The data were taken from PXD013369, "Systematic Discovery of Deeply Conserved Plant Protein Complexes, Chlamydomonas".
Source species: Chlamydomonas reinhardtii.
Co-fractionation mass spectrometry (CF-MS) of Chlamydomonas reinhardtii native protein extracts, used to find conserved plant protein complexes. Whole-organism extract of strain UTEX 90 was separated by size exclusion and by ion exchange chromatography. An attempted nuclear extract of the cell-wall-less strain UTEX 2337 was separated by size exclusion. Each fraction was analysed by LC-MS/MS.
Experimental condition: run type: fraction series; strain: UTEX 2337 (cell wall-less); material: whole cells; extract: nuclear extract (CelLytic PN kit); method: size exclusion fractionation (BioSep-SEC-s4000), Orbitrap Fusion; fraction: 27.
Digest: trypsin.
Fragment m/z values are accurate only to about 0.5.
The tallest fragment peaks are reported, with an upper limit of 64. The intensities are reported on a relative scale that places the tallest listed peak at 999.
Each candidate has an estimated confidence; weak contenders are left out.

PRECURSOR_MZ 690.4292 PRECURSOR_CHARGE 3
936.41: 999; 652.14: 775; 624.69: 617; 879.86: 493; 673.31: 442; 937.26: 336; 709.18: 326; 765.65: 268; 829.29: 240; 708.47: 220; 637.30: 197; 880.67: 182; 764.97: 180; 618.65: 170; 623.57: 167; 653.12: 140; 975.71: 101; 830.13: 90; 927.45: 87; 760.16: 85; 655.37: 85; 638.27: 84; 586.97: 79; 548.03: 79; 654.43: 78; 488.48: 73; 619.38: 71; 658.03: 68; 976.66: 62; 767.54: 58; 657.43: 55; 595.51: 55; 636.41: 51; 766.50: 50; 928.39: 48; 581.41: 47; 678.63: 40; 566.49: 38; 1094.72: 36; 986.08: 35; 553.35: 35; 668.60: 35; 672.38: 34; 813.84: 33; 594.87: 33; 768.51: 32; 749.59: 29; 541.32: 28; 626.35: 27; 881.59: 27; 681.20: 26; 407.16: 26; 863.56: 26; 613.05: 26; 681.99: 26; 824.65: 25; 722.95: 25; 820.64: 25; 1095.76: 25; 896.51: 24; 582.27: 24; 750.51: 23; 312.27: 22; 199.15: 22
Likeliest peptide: VVLTQLLGGGRPLLAHVVAR
ID confidence: 0.99
Could also be: none close
Modifications: none | Formula: C94H165N29O23 | Monoisotopic mass: 2068.2633 Da | Precursor mass error: +1.2 ppm | Matched intensity: 63% | Bond coverage: 11 of 19 | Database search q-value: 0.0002 | Order not fixed by the main ion series: P12-A15, H16-R20
Labelled peaks:
m/z 199.15: b2
m/z 312.27: b3
m/z 541.32: b5
m/z 548.03: b11 2+
m/z 566.49: y10 2+
m/z 581.41: y5
m/z 582.27: y5 isotope
m/z 594.87: y11 2+
m/z 618.65: y18-H2O 3+
m/z 623.57: y12 2+
m/z 624.69: y18 3+
m/z 636.41: b6-H2O
m/z 637.30: b6-NH3
m/z 638.27: b6-NH3 isotope
m/z 652.14: y13 2+
m/z 654.43: b6
m/z 708.47: y14 2+
m/z 749.59: b7-H2O
m/z 764.97: y15 2+
m/z 767.54: b7
m/z 768.51: b7 isotope
m/z 824.65: b8
m/z 829.29: y16 2+
m/z 879.86: y17 2+
m/z 927.45: y18-H2O 2+ or y18-NH3 2+
m/z 936.41: y18 2+
m/z 975.71: y9
m/z 976.66: y9 isotope
m/z 1094.72: b11
m/z 1095.76: b11 isotope